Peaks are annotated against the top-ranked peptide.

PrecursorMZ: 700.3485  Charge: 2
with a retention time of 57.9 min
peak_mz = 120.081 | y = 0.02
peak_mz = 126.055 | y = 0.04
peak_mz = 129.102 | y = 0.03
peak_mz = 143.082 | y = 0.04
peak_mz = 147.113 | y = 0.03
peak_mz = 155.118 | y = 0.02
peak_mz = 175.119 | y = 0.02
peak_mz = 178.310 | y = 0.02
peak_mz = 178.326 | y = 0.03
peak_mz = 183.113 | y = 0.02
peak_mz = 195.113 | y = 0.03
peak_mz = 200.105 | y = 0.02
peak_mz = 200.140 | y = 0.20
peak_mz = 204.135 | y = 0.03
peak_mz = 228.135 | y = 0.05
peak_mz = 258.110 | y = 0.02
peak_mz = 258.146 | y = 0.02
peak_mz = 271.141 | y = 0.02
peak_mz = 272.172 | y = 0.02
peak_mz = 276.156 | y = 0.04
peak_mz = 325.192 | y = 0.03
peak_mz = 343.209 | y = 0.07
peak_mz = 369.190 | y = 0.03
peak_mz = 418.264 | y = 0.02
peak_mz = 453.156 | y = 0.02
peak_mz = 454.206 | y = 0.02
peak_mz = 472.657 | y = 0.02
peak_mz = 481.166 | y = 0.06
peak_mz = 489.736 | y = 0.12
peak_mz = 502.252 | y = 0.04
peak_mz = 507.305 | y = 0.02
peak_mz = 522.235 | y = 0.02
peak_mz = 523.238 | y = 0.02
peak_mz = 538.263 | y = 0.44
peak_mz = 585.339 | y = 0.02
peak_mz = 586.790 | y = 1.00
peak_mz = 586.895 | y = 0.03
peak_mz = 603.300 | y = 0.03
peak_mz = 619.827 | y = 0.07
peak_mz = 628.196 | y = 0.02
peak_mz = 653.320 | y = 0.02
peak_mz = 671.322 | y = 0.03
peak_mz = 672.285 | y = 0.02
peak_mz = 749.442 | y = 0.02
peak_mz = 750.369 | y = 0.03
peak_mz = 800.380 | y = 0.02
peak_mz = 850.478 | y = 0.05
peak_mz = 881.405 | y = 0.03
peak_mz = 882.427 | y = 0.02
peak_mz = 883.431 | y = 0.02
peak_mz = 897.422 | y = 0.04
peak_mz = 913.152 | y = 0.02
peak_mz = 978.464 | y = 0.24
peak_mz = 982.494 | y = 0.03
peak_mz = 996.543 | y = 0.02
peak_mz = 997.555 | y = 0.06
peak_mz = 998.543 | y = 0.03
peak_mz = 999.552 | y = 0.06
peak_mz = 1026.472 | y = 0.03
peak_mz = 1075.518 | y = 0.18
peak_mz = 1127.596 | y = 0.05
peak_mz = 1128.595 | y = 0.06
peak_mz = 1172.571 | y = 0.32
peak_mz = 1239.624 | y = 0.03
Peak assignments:
120.081	imm F
129.102	y1-H2O+
147.113	y1+
195.113	internal PP
200.140	a2+
228.135	b2+
258.146	y2-H2O+
276.156	y2+
325.192	b3+
489.736	y8++
502.252	y4+
538.263	y9++
586.790	y10++
603.300	y5+
671.322	internal PPPMFT
750.369	y6+
881.405	y7+
978.464	y8+
1075.518	y9+
1172.571	y10+
Possible peptides:
1) NIPPPMFTPEEK: very strong, 99%
Modified residues: none
Precursor error: -2.1 ppm
Matched intensity: 68%
Bonds covered: 9 of 11
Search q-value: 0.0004
Protein's organism: Rhodotorula toruloides
Measured neutral mass: 1398.682 Da

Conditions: The study's record names Yarrowia lipolytica and Rhodotorula toruloides. Sample conditions: strain: IFO0880; material: cells; method: label-free data-dependent acquisition, Orbitrap Fusion Lumos. For digestion, trypsin was used. How were the ions fragmented? By HCD.